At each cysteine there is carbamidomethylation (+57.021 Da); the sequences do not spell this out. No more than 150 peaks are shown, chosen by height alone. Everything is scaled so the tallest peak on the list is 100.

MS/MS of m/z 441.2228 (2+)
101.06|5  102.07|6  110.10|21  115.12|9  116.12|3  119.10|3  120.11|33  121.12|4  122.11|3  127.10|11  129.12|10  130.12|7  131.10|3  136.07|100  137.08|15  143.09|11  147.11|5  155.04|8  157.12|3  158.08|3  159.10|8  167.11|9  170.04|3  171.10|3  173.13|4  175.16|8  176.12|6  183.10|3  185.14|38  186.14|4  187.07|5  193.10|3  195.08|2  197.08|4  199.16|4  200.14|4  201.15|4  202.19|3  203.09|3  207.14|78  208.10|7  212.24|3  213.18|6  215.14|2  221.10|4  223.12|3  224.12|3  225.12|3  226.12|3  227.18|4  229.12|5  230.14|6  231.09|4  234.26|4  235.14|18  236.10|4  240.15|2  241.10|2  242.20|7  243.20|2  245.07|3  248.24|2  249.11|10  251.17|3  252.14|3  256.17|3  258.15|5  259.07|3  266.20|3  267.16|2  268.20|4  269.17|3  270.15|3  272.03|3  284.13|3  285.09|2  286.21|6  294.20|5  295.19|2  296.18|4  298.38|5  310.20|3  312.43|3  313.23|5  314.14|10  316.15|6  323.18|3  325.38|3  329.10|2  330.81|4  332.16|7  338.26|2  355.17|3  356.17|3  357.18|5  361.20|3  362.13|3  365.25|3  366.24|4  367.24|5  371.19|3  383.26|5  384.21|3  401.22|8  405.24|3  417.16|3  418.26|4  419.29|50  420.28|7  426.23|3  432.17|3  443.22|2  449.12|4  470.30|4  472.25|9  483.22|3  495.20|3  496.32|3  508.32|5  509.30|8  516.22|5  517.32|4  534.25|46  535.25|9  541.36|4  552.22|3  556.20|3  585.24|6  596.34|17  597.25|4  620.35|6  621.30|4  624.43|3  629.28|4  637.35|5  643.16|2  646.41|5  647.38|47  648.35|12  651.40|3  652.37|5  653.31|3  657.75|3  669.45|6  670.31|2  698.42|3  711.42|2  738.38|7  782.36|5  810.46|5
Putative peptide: AYIDSFR(+10.01) (confident)
Modified residues: a heavy SILAC label on R7
Molecular formula: C34[13C]6H58N6[15N]4O12
Theoretical neutral mass: 880.4318 Da
Precursor error: -0.9 ppm
Matched intensity: 44%
Cleavages seen: 5 of 6
Protein: Aspartate--tRNA ligase, cytoplasmic (DARS1, P14868)
Protein positions: 454-460
Peak assignments:
y1	185.14
y3	419.29
y4	534.25
y5	647.38
y6	810.46
b2	235.14
y1-H2O	167.11
y2-H2O	314.14
y3-H2O	401.22
a2	207.14
immonium F	120.11
immonium Y	136.07
y3 isotope	420.28
y4 isotope	535.25
y5 isotope	648.35

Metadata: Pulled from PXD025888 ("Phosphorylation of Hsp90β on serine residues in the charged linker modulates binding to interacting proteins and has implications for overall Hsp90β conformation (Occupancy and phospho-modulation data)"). Origin (species): Homo sapiens. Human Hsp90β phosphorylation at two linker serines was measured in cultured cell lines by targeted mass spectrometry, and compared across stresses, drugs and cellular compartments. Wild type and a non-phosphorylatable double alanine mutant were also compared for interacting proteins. The instrument in this experiment was Orbitrap Fusion. Fragment masses are of low resolution, good to about 0.5 m/z.